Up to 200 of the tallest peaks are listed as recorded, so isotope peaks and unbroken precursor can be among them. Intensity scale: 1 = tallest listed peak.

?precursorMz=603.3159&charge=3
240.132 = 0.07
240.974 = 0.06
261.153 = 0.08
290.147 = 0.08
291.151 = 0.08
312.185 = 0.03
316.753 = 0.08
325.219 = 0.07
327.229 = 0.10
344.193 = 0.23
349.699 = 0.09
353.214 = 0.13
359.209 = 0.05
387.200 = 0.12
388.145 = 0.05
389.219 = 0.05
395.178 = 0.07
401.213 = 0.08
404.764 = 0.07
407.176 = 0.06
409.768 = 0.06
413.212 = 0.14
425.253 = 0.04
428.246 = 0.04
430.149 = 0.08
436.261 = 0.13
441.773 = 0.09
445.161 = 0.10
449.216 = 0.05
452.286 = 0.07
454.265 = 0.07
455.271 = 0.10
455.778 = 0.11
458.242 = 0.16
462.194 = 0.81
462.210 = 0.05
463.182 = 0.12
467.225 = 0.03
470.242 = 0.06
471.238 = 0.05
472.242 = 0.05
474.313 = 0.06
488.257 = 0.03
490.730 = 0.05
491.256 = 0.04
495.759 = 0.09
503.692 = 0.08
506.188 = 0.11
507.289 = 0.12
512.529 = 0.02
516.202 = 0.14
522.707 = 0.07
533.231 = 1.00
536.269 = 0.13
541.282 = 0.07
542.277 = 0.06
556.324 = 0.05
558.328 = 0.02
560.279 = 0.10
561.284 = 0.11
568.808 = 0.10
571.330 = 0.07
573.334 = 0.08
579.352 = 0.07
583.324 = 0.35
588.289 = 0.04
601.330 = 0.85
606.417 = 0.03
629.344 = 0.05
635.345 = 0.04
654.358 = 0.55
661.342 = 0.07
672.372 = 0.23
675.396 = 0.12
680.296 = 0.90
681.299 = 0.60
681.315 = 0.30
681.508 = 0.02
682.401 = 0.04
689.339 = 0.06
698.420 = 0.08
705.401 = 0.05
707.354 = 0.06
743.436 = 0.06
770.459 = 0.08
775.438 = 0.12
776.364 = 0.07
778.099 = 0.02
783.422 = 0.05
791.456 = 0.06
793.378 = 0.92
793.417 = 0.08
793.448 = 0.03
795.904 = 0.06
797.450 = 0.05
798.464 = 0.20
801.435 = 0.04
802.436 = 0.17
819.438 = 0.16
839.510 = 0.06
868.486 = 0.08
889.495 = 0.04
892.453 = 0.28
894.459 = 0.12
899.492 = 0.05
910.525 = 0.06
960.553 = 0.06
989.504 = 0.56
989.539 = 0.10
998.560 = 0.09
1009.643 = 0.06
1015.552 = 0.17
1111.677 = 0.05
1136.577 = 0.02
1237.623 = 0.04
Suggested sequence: FAPAALTFPVIFAGDDR, 99%
Mods: none | Molecular formula: C86H126N20O23 | Calculated monoisotopic mass: 1806.9305 Da | Error: -2.5 ppm | Intensity explained: 55% | Bond coverage: 11 of 16 | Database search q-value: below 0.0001 | Species: Caulobacter vibrioides | Termini: one end was not made by the enzyme
Annotated peaks: int APA at 240.132 | y2+ at 290.147 | a4+ at 359.209 | b4+ at 387.200 | y3-NH3+ at 388.145 | int IFAG at 389.219 | y4-NH3+ at 445.161 | int PAALT at 454.265 | b5+ at 458.242 | y4+ at 462.194 | y5-NH3+ at 516.202 | y5+ at 533.231 | y10-NH3++ at 560.279 | b6+ at 571.330 | int PAALTF at 601.330 | b7-H2O+ at 654.358 | b7+ at 672.372 | y6+ at 680.296 | y6+ iso1 at 681.299 | y7-NH3+ at 776.364 | y7+ at 793.378 | b8-H2O+ at 801.435 | b8+ at 819.438 | y8+ at 892.453 | y9+ at 989.504 | b10+ at 1015.552 | y10+ at 1136.577 | y11+ at 1237.623

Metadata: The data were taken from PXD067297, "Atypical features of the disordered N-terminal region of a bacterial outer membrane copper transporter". In terms of species, the sample is from Caulobacter vibrioides NA1000. Sample conditions: strain: NA1000; medium: PYE. Digestion: trypsin. Source instrument: timsTOF Pro.